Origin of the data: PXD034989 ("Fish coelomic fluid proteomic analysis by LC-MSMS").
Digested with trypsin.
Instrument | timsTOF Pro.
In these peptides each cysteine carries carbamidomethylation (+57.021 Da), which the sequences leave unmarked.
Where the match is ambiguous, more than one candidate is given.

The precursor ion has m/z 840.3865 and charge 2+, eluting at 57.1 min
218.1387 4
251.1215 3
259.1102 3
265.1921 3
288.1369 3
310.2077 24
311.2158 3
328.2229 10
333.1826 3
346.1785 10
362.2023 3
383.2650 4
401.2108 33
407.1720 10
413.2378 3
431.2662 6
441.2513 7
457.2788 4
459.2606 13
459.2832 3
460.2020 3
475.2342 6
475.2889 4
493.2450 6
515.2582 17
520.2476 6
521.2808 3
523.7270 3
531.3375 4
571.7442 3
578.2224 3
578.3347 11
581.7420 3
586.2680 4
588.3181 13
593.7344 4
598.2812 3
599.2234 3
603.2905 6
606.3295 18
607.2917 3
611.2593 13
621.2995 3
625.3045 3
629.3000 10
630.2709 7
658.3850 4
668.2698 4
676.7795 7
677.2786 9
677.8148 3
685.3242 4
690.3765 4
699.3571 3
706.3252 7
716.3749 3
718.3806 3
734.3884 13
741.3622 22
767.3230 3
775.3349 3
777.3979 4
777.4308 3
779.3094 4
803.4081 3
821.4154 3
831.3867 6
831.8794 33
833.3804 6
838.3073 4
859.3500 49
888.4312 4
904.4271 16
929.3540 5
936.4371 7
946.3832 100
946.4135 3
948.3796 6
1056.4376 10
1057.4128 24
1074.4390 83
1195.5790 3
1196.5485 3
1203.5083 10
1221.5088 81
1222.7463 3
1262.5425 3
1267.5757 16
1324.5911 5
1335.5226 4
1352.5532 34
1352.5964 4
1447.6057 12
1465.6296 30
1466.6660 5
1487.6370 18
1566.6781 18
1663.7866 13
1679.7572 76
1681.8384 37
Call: LTLMFQSDDNNPER
Est. probability: 99%
Molecular formula: C70H110N20O26S; Theoretical neutral mass: 1678.7621 Da; Mass error: -2.2 ppm; Share of listed intensity explained: 74%; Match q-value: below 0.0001; Observed mass: 1678.758 Da; Order not fixed by the main ion series: P12-R14
Explained peaks: 310.2077 is b3-H2O; 328.2229 is b3; 346.1785 is int TLM; 401.2108 is y3; 407.1720 is int MFQ; 431.2662 is a4; 441.2513 is b4-H2O; 459.2606 is b4; 493.2450 is int TLMF; 515.2582 is y4; 578.3347 is a5; 588.3181 is b5-H2O; 606.3295 is b5; 611.2593 is y10 2+; 629.3000 is y5; 668.2698 is y11-NH3 2+; 676.7795 is y11 2+; 677.2786 is y11 2+ 13C; 716.3749 is b6-H2O; 734.3884 is b6; 775.3349 is y13-NH3 2+; 803.4081 is b7-H2O; 821.4154 is b7; 831.3867 is p-H2O 2+; 831.8794 is p-NH3 2+; 859.3500 is y7; 929.3540 is y8-NH3; 936.4371 is b8; 946.3832 is y8; 1056.4376 is y9-H2O; 1057.4128 is y9-NH3; 1074.4390 is y9; 1203.5083 is y10-H2O; 1221.5088 is y10; 1262.5425 is b11-NH3; 1335.5226 is y11-NH3; 1352.5532 is y11; 1447.6057 is y12-H2O; 1465.6296 is y12; 1487.6370 is b13-H2O; 1566.6781 is y13; 1679.7572 is p